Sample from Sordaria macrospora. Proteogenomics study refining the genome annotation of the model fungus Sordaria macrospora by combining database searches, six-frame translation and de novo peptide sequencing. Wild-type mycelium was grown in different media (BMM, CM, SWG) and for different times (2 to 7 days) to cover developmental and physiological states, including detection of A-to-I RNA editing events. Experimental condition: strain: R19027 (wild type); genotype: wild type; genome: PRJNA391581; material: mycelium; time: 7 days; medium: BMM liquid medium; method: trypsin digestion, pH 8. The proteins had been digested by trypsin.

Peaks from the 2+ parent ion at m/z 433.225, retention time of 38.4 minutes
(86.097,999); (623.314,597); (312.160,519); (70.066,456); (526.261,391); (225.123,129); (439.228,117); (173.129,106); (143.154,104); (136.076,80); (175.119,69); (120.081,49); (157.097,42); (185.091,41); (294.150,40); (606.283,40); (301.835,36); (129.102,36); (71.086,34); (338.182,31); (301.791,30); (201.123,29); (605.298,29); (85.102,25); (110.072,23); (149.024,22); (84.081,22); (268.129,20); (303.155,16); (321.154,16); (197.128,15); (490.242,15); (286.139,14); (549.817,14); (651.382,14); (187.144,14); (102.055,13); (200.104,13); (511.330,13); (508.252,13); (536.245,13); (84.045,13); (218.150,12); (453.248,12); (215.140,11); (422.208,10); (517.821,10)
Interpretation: (ac)-SLPSTYR (very high, 99%)
Modifications: acetylation on the N-terminus
Monoisotopic mass: 864.4341 Da
Protein match: Phosphatidate phosphatase APP1 catalytic domain-containing protein (SMACR_08329, A0A8S8ZKM2)
Taxon: Sordaria macrospora
Neutral mass: 864.435 Da
Residues the ladder does not order: S1-L2
Peak identities: 70.066 = P immonium | 86.097 = L/I immonium | 102.055 = a1 | 136.076 = Y immonium | 157.097 = PS-28 internal | 175.119 = y1 | 185.091 = PS internal | 215.140 = a2 | 225.123 = b2-18 | 268.129 = PST-18 internal | 286.139 = PST internal | 303.155 = y5-18(2+) | 312.160 = y5(2+) | 321.154 = y2-17 | 338.182 = y2 | 439.228 = y3 | 508.252 = y4-18 | 526.261 = y4 | 605.298 = y5-18 | 606.283 = y5-17 | 623.314 = y5